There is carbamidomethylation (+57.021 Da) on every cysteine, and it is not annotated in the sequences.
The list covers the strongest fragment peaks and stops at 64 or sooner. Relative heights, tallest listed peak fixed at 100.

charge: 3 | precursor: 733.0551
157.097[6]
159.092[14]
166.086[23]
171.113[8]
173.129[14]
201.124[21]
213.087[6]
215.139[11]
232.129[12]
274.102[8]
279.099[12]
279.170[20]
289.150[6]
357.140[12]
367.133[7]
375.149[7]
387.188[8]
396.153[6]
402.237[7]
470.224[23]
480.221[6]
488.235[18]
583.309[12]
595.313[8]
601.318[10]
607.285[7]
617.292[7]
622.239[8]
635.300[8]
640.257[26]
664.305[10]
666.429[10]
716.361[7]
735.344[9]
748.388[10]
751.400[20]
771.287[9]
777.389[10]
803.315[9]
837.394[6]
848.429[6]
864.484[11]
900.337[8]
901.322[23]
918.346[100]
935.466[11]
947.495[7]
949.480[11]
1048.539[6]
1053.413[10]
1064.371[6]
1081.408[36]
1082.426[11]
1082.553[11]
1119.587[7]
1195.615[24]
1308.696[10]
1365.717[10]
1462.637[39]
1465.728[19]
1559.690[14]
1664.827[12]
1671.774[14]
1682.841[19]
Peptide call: ISGETIFVTAPHEATAGIIGVN, probability 90%
Modified residues: none | Theoretical neutral mass: 2196.1426 Da | Error: +0.4 ppm | Explained intensity: 20% | Bonds covered: 9 of 21 | Precursor neutral mass: 2196.143 Da | Specificity: one end was not made by the enzyme | Order not shown by the fragments: I1-S2, G3-E4, V8-G17, V21-N22
Annotated peaks:
232.129  y2
289.150  y3
402.237  y4
201.124  b2
387.188  b4
488.235  b5
601.318  b6
748.388  b7
1682.841  b17
470.224  b5-H2O
583.309  b6-H2O
1664.827  b17-H2O
173.129  a2

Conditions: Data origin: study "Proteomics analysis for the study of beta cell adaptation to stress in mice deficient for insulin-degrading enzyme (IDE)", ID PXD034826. Sample organism: Mus musculus. Sample conditions: strain: NOD; material: pancreatic islets. Protease for the digest: trypsin. Acquired on timsTOF. Note that fragments of known charge are reported as if singly charged.